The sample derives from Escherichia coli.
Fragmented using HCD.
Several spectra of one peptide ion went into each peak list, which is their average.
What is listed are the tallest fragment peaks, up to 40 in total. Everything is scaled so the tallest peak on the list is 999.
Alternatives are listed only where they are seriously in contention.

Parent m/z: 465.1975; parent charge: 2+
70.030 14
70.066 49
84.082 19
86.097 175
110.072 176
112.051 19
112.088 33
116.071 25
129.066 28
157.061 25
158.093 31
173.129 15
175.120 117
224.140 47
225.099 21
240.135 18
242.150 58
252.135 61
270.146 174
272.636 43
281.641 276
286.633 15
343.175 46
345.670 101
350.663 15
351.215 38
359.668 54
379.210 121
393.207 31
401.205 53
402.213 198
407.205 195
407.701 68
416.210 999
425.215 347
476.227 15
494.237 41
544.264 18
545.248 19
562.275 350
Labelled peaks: 175.120 = y1+ +R; 425.215 = y3+ +SY; 562.275 = y4+ +H; 281.641 = y4++; 158.093 = y1-NH3+; 544.264 = y4-H2O+; 545.248 = y4-NH3+; 272.636 = y4-H2O++; 157.061 = b2-H3PO4+; 270.146 = b3-H3PO4+; 407.205 = b4-H3PO4+; 494.237 = b5-H3PO4+; 416.210 = prec-H3PO4++; 225.099 = int. HS; 86.097 = imm. L/I; 110.072 = imm. H; 112.088 = imm. R-NH3
Shortlist:
#1 S[+79.9663]SIHSYR - 0.55
#2 SS[+79.9663]IHSYR - 0.40
Same sequence; the site is what is uncertain.
Species: Escherichia coli